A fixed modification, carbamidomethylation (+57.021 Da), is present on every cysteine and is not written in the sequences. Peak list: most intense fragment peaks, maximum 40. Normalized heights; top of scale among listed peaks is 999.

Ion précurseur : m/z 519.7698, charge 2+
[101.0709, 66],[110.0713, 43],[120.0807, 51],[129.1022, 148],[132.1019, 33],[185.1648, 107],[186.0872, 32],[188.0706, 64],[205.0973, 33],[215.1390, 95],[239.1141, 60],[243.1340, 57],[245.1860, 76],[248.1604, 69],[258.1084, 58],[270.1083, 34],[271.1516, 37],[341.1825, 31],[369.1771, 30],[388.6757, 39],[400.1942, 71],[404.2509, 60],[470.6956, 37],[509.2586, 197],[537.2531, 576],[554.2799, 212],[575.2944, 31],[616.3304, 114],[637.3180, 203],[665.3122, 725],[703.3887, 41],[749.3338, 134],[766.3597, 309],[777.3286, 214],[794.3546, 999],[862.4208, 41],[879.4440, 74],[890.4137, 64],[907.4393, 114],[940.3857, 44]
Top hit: NREHQELL
Estimated confidence: almost certain, 99%
Modifications: none
Elemental formula: C43H71N15O15
Monoisotopic mass: 1037.5254 Da
Mass error: -0.3 ppm
Explained intensity: 75%
Backbone bonds with an ion: 6 of 7
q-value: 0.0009
From protein: Vitellogenin-6 (vit-6, P18948)
Residues: 112-119
Neutral mass: 1037.525 Da
Cleavage: one end was not made by the enzyme
Order not fixed by the main ion series: N1-R2
Fragment matches: 132.1019 [y1 +L], 245.1860 [y2 +L], 271.1516 [b2 +NR], 400.1942 [b3 +E], 537.2531 [b4 +H], 665.3122 [b5 +Q], 794.3546 [b6 +E], 907.4393 [b7 +L], 777.3286 [b6-NH3], 388.6757 [b6-H2O^2+], 890.4137 [b7-NH3], 509.2586 [a4], 637.3180 [a5], 766.3597 [a6], 879.4440 [a7], 215.1390 [internal EL-CO], 243.1340 [internal EL], 258.1084 [internal QE], 101.0709 [imm. Q], 110.0713 [imm. H]

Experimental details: Organism: Caenorhabditis elegans. The protein sample was treated with chymotrypsin for digestion.